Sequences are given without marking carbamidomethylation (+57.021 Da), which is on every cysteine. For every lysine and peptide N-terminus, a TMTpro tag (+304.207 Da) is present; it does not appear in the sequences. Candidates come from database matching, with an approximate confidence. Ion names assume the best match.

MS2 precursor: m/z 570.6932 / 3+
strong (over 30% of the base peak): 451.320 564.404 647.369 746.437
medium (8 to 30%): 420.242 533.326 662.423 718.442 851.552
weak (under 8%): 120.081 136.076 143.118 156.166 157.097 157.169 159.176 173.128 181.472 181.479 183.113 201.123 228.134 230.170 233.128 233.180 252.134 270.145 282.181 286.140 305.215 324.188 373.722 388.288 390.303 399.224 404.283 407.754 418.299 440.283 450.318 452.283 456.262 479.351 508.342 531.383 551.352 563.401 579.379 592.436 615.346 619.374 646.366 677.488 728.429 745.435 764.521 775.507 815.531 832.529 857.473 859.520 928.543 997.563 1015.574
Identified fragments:
173.128 → internal IS-28
183.113 → internal IS-18
201.123 → internal IS
228.134 → internal LN
305.215 → intact tag
420.242 → b(1)
440.283 → internal LNVI
451.320 → y(1)
533.326 → b(2)
564.404 → y(2)
619.374 → a(3)
647.369 → b(3)
677.488 → y(3)
718.442 → a(4)
728.429 → b(4)-18
746.437 → b(4)
764.521 → y(4)
851.552 → y(5)
859.520 → b(5)
928.543 → b(6)-18
1015.574 → b(7)-18
Call: DLNVISSLLK (confident, 99%)
Modifications: only the fixed ones
Theoretical neutral mass: 1709.0584 Da
Error: -0.4 ppm

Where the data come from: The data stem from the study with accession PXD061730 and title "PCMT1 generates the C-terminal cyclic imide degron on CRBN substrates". Organisms in this study: Homo sapiens and Mus musculus. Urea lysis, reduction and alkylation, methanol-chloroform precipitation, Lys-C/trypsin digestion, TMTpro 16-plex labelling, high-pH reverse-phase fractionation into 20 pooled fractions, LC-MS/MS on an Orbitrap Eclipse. Conditions of this sample: run type: fraction series; material: hippocampus; tmt channels: wild type and Crbn knockout mice (4 each); fraction: 10. The proteins had been digested by trypsin. Measured on Orbitrap Eclipse (HCD).